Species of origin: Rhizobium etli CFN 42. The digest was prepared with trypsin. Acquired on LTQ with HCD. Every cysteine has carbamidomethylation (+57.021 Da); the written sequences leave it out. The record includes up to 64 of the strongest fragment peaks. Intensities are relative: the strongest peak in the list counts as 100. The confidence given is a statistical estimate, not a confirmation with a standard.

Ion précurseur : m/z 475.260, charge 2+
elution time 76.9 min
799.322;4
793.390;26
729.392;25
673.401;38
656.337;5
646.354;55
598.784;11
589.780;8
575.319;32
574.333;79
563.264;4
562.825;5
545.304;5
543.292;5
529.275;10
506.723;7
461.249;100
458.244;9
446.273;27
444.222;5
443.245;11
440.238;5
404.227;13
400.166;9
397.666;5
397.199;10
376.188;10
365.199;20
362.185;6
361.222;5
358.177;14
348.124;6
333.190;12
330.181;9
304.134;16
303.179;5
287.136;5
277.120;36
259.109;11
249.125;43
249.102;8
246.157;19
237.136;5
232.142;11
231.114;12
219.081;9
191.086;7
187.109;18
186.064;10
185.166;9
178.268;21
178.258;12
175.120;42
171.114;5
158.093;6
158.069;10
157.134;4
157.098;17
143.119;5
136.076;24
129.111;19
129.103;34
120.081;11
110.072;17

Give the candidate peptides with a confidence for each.
- EFVLGGATR (0.99)

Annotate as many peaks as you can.
120.081 [immonium F], 143.119 [internal-LG-28], 158.093 [y1-17], 171.114 [internal-LG], 175.120 [y1], 249.125 [a2], 259.109 [b2-18], 277.120 [b2], 287.136 [internal-GGAT], 330.181 [y3-17], 358.177 [b3-18], 376.188 [b3], 404.227 [y4], 444.222 [y5-17], 461.249 [y5], 574.333 [y6], 656.337 [b7-18], 673.401 [y7]